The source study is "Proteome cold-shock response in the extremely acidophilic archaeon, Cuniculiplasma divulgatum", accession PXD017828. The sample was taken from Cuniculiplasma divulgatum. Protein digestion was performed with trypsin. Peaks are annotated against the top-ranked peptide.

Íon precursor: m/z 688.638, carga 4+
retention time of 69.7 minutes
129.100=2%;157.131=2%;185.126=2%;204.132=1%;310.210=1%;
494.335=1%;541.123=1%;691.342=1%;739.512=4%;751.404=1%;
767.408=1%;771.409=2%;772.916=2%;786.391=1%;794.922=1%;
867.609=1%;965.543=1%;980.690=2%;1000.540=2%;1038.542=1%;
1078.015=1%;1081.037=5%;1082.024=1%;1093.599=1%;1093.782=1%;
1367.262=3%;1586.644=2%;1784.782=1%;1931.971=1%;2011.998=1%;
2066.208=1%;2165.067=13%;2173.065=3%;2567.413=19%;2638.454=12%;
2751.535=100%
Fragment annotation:
y(7)	739.512
y(8)	867.609
y(9)	980.690
y(10)	1093.782
y(19)	2066.208
y(24)	2567.413
y(25)	2638.454
b(2)	185.126
a(2)	157.131
precursor	2751.535
internal PVIIA	494.335
Putative peptide: IASEDGIHSANFTDSIILKPVIIAVK
Confidence in the match: 90%
Modified residues: none
Chemical formula: C125H207N31O38
Monoisotopic mass: 2750.5218 Da
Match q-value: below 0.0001
Protein: Transcription elongation factor Spt5 (CPM_0190, A0A1N5SGR9)
Precursor neutral mass: 2750.523 Da